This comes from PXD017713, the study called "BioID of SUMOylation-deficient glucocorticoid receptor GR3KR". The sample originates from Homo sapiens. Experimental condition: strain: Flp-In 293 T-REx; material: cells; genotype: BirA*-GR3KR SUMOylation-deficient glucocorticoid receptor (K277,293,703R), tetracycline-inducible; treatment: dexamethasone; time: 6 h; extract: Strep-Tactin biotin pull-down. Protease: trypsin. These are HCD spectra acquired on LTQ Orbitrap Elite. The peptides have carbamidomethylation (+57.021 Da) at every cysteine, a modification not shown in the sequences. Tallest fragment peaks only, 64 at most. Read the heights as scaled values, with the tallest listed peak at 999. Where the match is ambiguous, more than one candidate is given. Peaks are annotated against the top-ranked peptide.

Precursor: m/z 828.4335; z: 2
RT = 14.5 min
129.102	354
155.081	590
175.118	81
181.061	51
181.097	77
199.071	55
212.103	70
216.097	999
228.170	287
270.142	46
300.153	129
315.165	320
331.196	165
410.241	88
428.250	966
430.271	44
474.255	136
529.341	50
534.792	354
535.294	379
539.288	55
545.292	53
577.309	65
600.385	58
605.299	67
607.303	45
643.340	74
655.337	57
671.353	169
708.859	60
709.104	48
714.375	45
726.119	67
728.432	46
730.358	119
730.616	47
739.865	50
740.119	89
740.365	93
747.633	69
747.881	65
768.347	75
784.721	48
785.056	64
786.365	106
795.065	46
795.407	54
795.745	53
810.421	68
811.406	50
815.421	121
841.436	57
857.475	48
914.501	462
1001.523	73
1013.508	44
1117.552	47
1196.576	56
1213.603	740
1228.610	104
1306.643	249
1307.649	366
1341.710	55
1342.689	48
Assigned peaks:
331.196	y3 +PSK
428.250	y4 +P
643.340	y6 +SQ
714.375	y7 +A
815.421	y8 +T
914.501	y9 +V
1001.523	y10 +S
1213.603	y12 +PD
607.303	y12++
1341.710	y13 +K
671.353	y13++
216.097	b2 +SQ
315.165	b3 +V
655.337	b6 +KPD
841.436	b8 +SV
1013.508	b10 +TA
1228.610	b12 +SQ
129.102	y1-H2O
410.241	y4-H2O
539.288	y5-NH3
1196.576	y12-NH3
199.071	b2-NH3
1307.649	b13-H2O
228.170	internal VK
Peptide call: SQVKPDSVTASQPPSK
Reliability: 0.99
Mods: none; Monoisotopic mass: 1654.8526 Da; Error: -0.1 ppm; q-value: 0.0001; Precursor neutral mass: 1654.852 Da